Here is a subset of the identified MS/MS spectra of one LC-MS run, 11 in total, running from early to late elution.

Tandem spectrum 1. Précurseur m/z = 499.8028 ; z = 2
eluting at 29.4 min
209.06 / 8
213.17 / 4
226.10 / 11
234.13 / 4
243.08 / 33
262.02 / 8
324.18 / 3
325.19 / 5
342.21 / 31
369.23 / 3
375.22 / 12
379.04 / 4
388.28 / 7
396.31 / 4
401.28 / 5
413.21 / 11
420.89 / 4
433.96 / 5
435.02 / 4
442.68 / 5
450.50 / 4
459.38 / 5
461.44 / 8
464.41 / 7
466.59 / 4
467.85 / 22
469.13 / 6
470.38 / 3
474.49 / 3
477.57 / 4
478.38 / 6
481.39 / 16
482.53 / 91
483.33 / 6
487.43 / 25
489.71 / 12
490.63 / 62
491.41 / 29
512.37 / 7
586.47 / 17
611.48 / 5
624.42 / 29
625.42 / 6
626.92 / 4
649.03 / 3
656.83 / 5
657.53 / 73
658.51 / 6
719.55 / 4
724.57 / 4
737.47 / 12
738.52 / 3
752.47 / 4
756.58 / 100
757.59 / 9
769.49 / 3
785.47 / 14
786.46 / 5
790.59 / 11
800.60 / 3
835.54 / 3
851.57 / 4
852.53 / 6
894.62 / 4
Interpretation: NQVAVVLQK, 0.99
Chemical formula: C44H79N13O13
Share of listed intensity explained: 51%
Fragment matches: 226.10 -> b2-NH3; 243.08 -> b2; 324.18 -> b3-H2O; 325.19 -> b3-NH3; 342.21 -> b3; 388.28 -> y3; 396.31 -> b4-NH3; 413.21 -> b4; 470.38 -> y4-NH3; 487.43 -> y4; 490.63 -> precursor-H2O^2; 512.37 -> b5; 586.47 -> y5; 611.48 -> b6; 657.53 -> y6; 658.51 -> y6 iso1; 724.57 -> b7; 756.58 -> y7; 757.59 -> y7 iso1; 835.54 -> b8-NH3; 852.53 -> b8

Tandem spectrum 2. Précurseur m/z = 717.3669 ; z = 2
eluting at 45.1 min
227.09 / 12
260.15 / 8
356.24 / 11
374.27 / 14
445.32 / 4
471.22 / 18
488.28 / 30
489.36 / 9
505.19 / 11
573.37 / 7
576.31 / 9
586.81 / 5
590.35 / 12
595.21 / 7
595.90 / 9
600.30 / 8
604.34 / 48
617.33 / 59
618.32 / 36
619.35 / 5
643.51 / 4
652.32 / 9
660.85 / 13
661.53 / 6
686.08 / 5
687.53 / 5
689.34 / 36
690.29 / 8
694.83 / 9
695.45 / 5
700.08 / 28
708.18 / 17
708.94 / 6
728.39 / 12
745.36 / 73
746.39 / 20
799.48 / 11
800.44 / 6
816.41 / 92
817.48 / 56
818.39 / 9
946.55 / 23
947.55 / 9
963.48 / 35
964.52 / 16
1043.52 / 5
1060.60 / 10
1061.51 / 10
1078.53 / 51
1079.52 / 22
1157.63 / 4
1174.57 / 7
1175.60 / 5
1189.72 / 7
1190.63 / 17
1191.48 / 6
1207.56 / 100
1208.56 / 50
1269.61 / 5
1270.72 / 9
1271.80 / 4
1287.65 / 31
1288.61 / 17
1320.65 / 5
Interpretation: IIEDFAQENNIK, 0.99
Chemical formula: C63H100N16O22
Share of listed intensity explained: 75%
Fragment matches: 227.09 -> b2; 260.15 -> y2; 356.24 -> b3; 374.27 -> y3; 471.22 -> b4; 488.28 -> y4; 489.36 -> y4 iso1; 590.35 -> a5; 600.30 -> b5-H2O or y5-NH3; 604.34 -> y10^2; 617.33 -> y5; 660.85 -> y11^2; 689.34 -> b6; 690.29 -> b6 iso1; 708.18 -> precursor-H2O^2; 728.39 -> y6-NH3; 745.36 -> y6; 746.39 -> y6 iso1; 799.48 -> b7-H2O or y7-NH3; 816.41 -> y7; 946.55 -> b8; 947.55 -> b8 iso1; 963.48 -> y8; 964.52 -> y8 iso1; 1043.52 -> b9-NH3; 1060.60 -> b9 or y9-H2O; 1078.53 -> y9; 1079.52 -> y9 iso1; 1157.63 -> b10-NH3; 1174.57 -> b10; 1175.60 -> b10 iso1; 1207.56 -> y10; 1208.56 -> y10 iso1; 1269.61 -> b11-H2O; 1287.65 -> b11; 1288.61 -> b11 iso1; 1320.65 -> y11

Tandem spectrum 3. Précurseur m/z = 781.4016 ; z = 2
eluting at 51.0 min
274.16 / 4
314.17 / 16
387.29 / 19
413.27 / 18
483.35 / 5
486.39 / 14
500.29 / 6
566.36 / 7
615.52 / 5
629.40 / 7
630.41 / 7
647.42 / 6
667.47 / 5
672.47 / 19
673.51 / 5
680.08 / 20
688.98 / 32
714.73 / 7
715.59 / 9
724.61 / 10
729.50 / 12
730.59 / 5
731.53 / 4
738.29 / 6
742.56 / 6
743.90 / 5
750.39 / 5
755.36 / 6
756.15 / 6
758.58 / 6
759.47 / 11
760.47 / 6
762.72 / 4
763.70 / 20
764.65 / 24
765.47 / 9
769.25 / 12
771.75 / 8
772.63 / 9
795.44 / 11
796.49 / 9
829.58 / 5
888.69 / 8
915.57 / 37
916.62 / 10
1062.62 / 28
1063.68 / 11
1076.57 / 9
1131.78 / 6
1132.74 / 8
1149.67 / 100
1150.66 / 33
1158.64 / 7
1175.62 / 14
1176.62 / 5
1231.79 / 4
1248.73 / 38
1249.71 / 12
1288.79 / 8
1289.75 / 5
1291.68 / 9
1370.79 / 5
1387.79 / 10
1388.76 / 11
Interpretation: NAQVSFENGEVLVR, 0.99
Chemical formula: C67H108N20O23
Share of listed intensity explained: 73%
Fragment matches: 274.16 -> y2; 314.17 -> b3; 387.29 -> y3; 413.27 -> b4; 483.35 -> b5-NH3; 486.39 -> y4; 500.29 -> b5; 566.36 -> y10-H2O^2; 615.52 -> y5; 629.40 -> b6-H2O; 647.42 -> b6; 672.47 -> y6; 673.51 -> y6 iso1; 680.08 -> y12-H2O^2; 688.98 -> y12^2; 715.59 -> y13-H2O^2; 724.61 -> y13^2; 759.47 -> b7-NH3; 760.47 -> b7-NH3 iso1; 772.63 -> precursor-H2O^2; 915.57 -> y8; 916.62 -> y8 iso1; 1062.62 -> y9; 1063.68 -> y9 iso1; 1076.57 -> b10; 1131.78 -> y10-H2O; 1132.74 -> y10-NH3; 1149.67 -> y10; 1150.66 -> y10 iso1; 1158.64 -> b11-NH3; 1175.62 -> b11; 1176.62 -> b11 iso1; 1231.79 -> y11-NH3; 1248.73 -> y11; 1249.71 -> y11 iso1; 1288.79 -> b12; 1289.75 -> b12 iso1; 1370.79 -> b13-NH3; 1387.79 -> b13

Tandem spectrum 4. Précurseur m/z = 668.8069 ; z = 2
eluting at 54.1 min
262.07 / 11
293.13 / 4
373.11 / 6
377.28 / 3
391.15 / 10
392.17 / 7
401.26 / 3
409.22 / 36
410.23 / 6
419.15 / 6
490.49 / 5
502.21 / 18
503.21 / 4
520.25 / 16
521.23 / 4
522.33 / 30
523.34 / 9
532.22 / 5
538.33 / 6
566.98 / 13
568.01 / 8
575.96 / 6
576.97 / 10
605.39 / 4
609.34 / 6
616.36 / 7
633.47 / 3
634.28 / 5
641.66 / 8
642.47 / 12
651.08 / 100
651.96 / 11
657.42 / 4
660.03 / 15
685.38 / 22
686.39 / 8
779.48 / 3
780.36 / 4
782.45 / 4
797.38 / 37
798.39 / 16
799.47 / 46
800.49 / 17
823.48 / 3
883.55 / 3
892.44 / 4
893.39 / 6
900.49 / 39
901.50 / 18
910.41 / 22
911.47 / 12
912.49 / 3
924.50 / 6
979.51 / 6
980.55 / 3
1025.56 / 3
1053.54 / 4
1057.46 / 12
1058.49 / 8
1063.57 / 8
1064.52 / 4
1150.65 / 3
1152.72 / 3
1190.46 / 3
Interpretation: EGSYTNYLFDK, 0.99
Chemical formula: C61H85N13O21
Share of listed intensity explained: 60%
Fragment matches: 262.07 -> y2; 391.15 -> y3-H2O or y6-H2O^2; 409.22 -> y3; 410.23 -> y3 iso1; 419.15 -> b4-H2O; 520.25 -> b5-H2O; 521.23 -> b5-H2O iso1; 522.33 -> y4; 523.34 -> y4 iso1; 538.33 -> b5; 566.98 -> y9-H2O^2; 575.96 -> y9^2; 634.28 -> b6-H2O; 660.03 -> precursor-H2O^2; 685.38 -> y5; 686.39 -> y5 iso1; 782.45 -> y6-NH3; 797.38 -> b7-H2O; 798.39 -> b7-H2O iso1; 799.47 -> y6; 800.49 -> y6 iso1; 900.49 -> y7; 901.50 -> y7 iso1; 910.41 -> b8-H2O; 911.47 -> b8-H2O iso1; 1057.46 -> b9-H2O; 1063.57 -> y8; 1064.52 -> y8 iso1; 1150.65 -> y9

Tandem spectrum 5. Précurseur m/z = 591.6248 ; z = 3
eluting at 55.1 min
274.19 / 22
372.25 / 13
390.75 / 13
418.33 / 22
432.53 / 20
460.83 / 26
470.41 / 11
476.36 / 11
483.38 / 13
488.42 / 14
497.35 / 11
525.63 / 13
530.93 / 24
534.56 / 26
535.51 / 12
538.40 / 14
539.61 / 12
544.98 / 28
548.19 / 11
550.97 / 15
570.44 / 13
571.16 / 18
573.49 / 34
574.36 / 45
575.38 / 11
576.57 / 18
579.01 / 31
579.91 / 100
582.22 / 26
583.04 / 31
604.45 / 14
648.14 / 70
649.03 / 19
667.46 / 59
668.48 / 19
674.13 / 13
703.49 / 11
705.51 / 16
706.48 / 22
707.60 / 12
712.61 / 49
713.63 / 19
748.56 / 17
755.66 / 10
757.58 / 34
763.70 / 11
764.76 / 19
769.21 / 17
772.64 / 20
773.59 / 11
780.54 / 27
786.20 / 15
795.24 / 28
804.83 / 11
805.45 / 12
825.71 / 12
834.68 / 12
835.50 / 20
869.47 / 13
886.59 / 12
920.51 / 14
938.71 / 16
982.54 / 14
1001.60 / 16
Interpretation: LKEDGYEGTIEEYVK, 0.90
Chemical formula: C79H121N17O29
Share of listed intensity explained: 23%
Fragment matches: 418.33 -> b7^2; 497.35 -> b9^2; 534.56 -> y9^2; 538.40 -> y4; 667.46 -> y5; 668.48 -> y5 iso1; 706.48 -> b6; 707.60 -> b6 iso1; 757.58 -> y13-H2O^2; 764.76 -> b13^2; 780.54 -> y6; 835.50 -> b7; 938.71 -> y8

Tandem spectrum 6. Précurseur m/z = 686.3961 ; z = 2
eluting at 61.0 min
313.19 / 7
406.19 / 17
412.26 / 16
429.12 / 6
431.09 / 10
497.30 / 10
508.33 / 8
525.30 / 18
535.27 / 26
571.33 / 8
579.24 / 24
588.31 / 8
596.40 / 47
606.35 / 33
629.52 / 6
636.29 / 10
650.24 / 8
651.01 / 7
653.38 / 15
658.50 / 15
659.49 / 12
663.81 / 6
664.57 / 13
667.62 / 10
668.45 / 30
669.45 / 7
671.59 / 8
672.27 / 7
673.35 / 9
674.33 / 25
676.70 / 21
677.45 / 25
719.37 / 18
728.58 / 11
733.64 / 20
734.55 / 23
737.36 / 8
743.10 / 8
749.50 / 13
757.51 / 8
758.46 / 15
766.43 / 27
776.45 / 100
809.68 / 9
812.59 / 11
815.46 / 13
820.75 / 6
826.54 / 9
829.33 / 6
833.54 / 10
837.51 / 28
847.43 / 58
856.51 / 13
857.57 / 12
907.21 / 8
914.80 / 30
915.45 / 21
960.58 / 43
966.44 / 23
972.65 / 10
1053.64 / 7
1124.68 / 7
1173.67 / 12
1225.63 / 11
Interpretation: VVNVLAGIAESATK, 0.99
Chemical formula: C60H106N16O20
Share of listed intensity explained: 57%
Fragment matches: 313.19 -> b3; 406.19 -> y4; 412.26 -> b4; 497.30 -> a5; 508.33 -> b5-NH3; 525.30 -> b5; 535.27 -> y5; 579.24 -> b6-NH3; 588.31 -> y6-H2O; 596.40 -> b6; 606.35 -> y6; 653.38 -> b7; 677.45 -> precursor-H2O^2; 719.37 -> y7; 749.50 -> b8-NH3; 766.43 -> b8; 776.45 -> y8; 829.33 -> y9-H2O; 837.51 -> b9; 847.43 -> y9; 960.58 -> y10; 966.44 -> b10; 1053.64 -> b11; 1124.68 -> b12; 1173.67 -> y12; 1225.63 -> b13

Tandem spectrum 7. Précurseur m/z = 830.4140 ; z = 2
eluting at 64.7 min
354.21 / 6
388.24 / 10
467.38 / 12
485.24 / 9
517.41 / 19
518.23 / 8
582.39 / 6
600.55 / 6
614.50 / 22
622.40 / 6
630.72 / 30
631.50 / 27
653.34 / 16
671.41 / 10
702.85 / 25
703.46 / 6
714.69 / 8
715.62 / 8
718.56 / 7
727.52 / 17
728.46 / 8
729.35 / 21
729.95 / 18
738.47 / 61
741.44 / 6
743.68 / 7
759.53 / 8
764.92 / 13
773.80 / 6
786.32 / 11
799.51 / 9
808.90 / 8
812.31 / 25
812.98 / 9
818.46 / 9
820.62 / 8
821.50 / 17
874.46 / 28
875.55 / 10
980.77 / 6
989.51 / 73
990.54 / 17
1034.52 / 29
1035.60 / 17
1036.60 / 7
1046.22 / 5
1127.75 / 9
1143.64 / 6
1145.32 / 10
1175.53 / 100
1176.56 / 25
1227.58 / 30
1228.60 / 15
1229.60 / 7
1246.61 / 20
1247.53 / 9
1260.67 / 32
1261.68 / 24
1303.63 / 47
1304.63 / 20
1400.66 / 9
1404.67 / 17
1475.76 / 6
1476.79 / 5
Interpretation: IAATGAWDDEIEGALK, 0.99
Chemical formula: C73H114N18O26
Share of listed intensity explained: 60%
Fragment matches: 388.24 -> y4; 467.38 -> b6-H2O; 485.24 -> b6; 517.41 -> y5; 518.23 -> y5 iso1; 653.34 -> b7-H2O; 671.41 -> b7; 702.85 -> y13^2; 729.35 -> y14-H2O^2; 738.47 -> y14^2; 741.44 -> y7-H2O; 759.53 -> y7; 764.92 -> y15-H2O^2; 773.80 -> y15^2; 786.32 -> b8; 821.50 -> precursor-H2O^2; 874.46 -> y8; 875.55 -> y8 iso1; 989.51 -> y9; 990.54 -> y9 iso1; 1143.64 -> b11; 1175.53 -> y10; 1176.56 -> y10 iso1; 1246.61 -> y11; 1247.53 -> y11 iso1; 1303.63 -> y12; 1304.63 -> y12 iso1; 1400.66 -> b14; 1404.67 -> y13; 1475.76 -> y14; 1476.79 -> y14 iso1

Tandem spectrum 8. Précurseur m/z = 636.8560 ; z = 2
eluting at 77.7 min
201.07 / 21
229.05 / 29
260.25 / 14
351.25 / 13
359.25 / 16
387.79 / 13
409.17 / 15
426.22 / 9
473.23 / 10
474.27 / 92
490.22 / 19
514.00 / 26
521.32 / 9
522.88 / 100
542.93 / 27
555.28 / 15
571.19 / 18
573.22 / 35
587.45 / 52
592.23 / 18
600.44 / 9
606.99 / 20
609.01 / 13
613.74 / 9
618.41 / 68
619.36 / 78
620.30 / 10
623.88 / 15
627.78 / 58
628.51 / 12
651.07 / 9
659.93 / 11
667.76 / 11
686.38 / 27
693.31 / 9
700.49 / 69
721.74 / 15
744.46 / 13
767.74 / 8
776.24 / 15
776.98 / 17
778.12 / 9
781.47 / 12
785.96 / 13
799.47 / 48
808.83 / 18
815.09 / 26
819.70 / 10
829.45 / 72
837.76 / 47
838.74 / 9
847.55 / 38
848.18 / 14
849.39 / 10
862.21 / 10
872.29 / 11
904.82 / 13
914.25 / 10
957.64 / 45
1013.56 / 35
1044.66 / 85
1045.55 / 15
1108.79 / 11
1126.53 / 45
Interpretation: DLSQELIDVIK, 0.99
Chemical formula: C56H97N13O20
Share of listed intensity explained: 54%
Fragment matches: 201.07 -> a2; 229.05 -> b2; 260.25 -> y2; 359.25 -> y3; 426.22 -> b4-H2O; 474.27 -> y4; 522.88 -> y9^2; 555.28 -> b5-H2O; 573.22 -> b5; 587.45 -> y5; 627.78 -> precursor-H2O^2; 686.38 -> b6; 700.49 -> y6; 781.47 -> b7-H2O; 799.47 -> b7; 829.45 -> y7; 957.64 -> y8; 1013.56 -> b9; 1044.66 -> y9; 1045.55 -> y9 iso1; 1126.53 -> b10

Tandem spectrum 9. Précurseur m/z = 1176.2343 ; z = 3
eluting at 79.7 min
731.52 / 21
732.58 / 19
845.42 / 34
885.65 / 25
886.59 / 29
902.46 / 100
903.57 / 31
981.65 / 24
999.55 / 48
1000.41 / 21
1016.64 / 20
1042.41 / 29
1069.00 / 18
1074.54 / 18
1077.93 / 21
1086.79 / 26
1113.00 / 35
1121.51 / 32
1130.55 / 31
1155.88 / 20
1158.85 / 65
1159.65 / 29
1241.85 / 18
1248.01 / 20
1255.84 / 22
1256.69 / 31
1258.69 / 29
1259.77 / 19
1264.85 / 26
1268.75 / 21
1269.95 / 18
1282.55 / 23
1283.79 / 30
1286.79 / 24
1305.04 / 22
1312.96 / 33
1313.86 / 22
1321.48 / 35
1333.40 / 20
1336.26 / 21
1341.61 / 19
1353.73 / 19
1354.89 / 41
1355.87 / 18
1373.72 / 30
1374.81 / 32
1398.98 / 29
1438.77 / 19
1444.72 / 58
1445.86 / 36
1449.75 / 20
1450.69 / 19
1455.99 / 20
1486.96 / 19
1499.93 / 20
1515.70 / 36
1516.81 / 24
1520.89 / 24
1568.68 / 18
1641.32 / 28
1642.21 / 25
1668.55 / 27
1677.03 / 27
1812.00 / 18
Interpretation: KSDEAELLLSSIYQYASLAADQDLGNNENQAR, 0.99
Chemical formula: C149H236N42O57
Share of listed intensity explained: 56%
Fragment matches: 731.52 -> y6; 845.42 -> y7; 886.59 -> b8; 902.46 -> y8; 903.57 -> y8 iso1; 981.65 -> b9-H2O; 999.55 -> b9; 1000.41 -> b9 iso1; 1042.41 -> b19^2; 1077.93 -> b20^2; 1121.51 -> y20^2; 1130.55 -> y10; 1256.69 -> b23^2; 1258.69 -> y11 or a12; 1264.85 -> y23^2; 1268.75 -> b12-H2O; 1286.79 -> b12; 1321.48 -> y24^2; 1341.61 -> b25^2; 1373.72 -> y12; 1374.81 -> y12 iso1; 1398.98 -> b26^2; 1444.72 -> y13; 1445.86 -> y13 iso1; 1449.75 -> b13; 1450.69 -> b13 iso1; 1455.99 -> b27^2; 1515.70 -> y14; 1516.81 -> y14 iso1; 1641.32 -> b30^2; 1677.03 -> b31^2; 1812.00 -> b16

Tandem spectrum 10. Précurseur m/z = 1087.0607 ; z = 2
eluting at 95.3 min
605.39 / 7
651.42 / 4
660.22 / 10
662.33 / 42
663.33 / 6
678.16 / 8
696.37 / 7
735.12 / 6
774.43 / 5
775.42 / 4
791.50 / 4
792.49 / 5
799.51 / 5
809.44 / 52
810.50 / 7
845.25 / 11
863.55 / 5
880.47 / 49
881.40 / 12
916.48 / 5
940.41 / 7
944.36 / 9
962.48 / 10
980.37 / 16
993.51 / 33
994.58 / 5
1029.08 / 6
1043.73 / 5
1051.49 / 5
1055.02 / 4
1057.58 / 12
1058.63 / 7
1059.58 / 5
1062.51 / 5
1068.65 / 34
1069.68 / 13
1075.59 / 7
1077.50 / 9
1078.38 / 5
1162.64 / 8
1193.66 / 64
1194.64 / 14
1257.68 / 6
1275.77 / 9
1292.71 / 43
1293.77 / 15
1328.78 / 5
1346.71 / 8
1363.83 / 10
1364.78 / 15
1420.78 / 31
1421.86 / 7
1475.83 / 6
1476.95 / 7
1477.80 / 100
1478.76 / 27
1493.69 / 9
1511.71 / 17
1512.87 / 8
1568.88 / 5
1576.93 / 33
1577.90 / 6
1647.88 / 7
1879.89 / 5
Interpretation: YSSTSAVGGAVLSLAFGPDVFK, 0.99
Chemical formula: C100H153N23O31
Share of listed intensity explained: 75%
Fragment matches: 605.39 -> y5; 662.33 -> y6; 663.33 -> y6 iso1; 696.37 -> b7; 791.50 -> y7-H2O; 809.44 -> y7; 880.47 -> y8; 881.40 -> b10; 962.48 -> b11-H2O; 980.37 -> b11; 993.51 -> y9; 994.58 -> y9 iso1; 1062.51 -> y10-H2O; 1075.59 -> b12-H2O; 1162.64 -> b13-H2O; 1193.66 -> y11; 1194.64 -> y11 iso1; 1275.77 -> y12-NH3 or b14-H2O; 1292.71 -> y12; 1293.77 -> y12 iso1; 1346.71 -> b15-H2O or y13-NH3; 1363.83 -> y13; 1364.78 -> b15; 1420.78 -> y14; 1421.86 -> y14 iso1; 1477.80 -> y15; 1478.76 -> y15 iso1; 1493.69 -> b16-H2O; 1511.71 -> b16; 1512.87 -> b16 iso1; 1568.88 -> b17; 1576.93 -> y16; 1577.90 -> y16 iso1; 1879.89 -> b20

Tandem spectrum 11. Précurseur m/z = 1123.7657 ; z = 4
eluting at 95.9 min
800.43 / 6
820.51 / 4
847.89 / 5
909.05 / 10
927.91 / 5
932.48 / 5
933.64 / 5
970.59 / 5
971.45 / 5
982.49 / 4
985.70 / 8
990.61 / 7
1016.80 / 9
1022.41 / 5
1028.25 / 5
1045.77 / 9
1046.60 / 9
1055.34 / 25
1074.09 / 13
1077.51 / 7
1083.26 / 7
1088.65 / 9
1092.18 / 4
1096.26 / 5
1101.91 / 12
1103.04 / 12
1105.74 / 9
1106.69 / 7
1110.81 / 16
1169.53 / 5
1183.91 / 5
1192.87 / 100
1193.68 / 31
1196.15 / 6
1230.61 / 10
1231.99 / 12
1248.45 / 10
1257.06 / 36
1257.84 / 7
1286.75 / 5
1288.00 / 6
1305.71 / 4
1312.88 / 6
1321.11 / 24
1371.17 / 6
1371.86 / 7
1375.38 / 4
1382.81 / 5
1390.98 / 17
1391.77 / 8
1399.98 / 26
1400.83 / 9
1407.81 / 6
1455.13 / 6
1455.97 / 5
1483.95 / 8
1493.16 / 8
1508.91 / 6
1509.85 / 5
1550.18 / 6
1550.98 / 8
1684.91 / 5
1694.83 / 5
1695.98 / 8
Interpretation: ALVHTYDGLMEYDGEGTQQPALATDYEVSDDGLTYTFHIR, 0.90
Chemical formula: C198H291N49O69S
Share of listed intensity explained: 42%
Fragment matches: 800.43 -> b7; 970.59 -> b9; 1016.80 -> y17^2; 1055.34 -> b19^2; 1192.87 -> y21^2; 1230.61 -> b11; 1231.99 -> y33^3; 1257.06 -> y22^2; 1321.11 -> y23^2; 1371.17 -> y24^2; 1399.98 -> y25^2; 1483.95 -> y27-H2O^2; 1550.18 -> y28^2; 1694.83 -> b15

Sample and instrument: Synthetic consortia of gut-derived bacteria were grown as single cultures, pairwise cultures and four-member communities in YCFA medium with wheat straw fiber or fructose as the carbon source. Proteomes of cell pellets and supernatants were profiled to test how community partners, versus carbon source, shape each species' protein abundance and functional overlap. Proteins were subjected to digestion with trypsin. Peptides were fragmented with CID. The fragment scans are low resolution (about ±0.5 m/z).